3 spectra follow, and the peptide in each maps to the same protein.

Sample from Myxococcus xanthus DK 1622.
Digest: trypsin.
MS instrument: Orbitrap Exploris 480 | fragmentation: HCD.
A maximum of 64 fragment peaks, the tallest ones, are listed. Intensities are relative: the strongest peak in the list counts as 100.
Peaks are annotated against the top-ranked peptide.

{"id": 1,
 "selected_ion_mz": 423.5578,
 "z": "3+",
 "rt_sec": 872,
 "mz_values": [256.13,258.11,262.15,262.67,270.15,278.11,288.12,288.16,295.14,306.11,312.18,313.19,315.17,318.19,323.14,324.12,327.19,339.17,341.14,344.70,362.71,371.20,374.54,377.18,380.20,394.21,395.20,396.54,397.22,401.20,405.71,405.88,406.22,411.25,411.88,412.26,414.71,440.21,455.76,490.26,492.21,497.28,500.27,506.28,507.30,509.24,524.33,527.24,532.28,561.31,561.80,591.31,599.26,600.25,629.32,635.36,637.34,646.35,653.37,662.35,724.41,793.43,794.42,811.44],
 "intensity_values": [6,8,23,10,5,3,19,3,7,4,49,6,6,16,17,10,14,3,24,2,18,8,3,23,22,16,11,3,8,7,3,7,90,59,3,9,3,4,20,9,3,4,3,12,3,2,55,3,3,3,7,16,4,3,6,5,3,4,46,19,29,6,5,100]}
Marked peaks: 312.18: y2+; 411.25: y3+; 524.33: y4+; 262.67: y4++; 653.37: y5+; 327.19: y5++; 724.41: y6+; 362.71: y6++; 811.44: y7+; 406.22: y7++; 455.76: y8++; 506.28: y9++; 258.11: b2+; 507.30: y4-NH3+; 635.36: y5-H2O+; 318.19: y5-H2O++; 793.43: y7-H2O+; 397.22: y7-H2O++; 497.28: y9-H2O++; 561.31: y10-H2O++; 561.80: y10-NH3++; 341.14: b3-H2O+; 440.21: b4-H2O+; 527.24: b5-H2O+; 599.26: b6-NH3+; 270.15: int TVS-H2O; 288.12: int SAE; 288.16: int TVS; 401.20: int SAEL
Sequences that fit:
1. EQTVSAELVHR (0.99)

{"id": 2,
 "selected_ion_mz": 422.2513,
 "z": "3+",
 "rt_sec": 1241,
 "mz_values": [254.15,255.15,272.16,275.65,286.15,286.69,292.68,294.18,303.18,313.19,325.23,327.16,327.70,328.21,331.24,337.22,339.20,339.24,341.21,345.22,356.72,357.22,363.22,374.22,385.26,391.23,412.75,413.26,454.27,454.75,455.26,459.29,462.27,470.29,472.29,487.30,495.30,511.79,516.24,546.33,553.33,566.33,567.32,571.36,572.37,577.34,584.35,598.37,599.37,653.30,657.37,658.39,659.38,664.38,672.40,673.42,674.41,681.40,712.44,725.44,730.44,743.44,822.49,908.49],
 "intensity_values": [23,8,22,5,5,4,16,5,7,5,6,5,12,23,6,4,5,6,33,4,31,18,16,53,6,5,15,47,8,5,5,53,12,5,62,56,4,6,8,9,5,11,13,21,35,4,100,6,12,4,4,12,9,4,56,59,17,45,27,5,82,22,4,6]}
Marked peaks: 303.18: y2+; 374.22: y3+; 487.30: y4+; 455.26: y8++; 584.35: b5+; 292.68: b5++; 681.40: b6+; 341.21: b6++; 286.15: y2-NH3+; 664.38: y6-NH3+; 339.20: b3-NH3+; 566.33: b5-H2O+; 567.32: b5-NH3+; 313.19: int LAQ; 357.22: int KLD; 454.27: int KLDP
Sequences that fit:
1. NLKLDPPLAQR (0.99)

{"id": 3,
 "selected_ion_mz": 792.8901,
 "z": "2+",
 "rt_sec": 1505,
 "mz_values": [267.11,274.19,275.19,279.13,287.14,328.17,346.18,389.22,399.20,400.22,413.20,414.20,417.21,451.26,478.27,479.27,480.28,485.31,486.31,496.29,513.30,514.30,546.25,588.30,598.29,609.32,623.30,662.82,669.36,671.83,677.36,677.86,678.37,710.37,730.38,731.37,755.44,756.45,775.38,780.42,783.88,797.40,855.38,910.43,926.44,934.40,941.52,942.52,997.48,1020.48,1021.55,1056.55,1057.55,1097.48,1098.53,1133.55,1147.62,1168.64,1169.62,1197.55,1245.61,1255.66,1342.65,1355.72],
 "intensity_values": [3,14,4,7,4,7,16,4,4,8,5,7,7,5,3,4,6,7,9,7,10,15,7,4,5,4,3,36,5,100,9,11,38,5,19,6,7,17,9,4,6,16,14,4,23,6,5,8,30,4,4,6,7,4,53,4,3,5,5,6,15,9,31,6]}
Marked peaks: 480.28: y4+; 609.32: y5+; 710.37: y6+; 797.40: y7+; 399.20: y7++; 926.44: y8+; 997.48: y9+; 1098.53: y10+; 1245.61: y11+; 623.30: y11++; 1342.65: y12+; 671.83: y12++; 588.30: b5+; 662.82: y12-H2O++; 783.88: p-H2O++; 328.17: int PFT-H2O; 346.18: int PFT; 417.21: int PFTA; 546.25: int PFTAE
Sequences that fit:
1. LEPFTAESTEAYVK (0.99)

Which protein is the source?
General secretion pathway protein A (MXAN_5765, Q1D0C1).

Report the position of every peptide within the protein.
NLKLDPPLAQR (175-185), LEPFTAESTEAYVK (192-205), EQTVSAELVHR (253-263).

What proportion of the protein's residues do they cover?
Of 314 residues, they cover 36 (11%).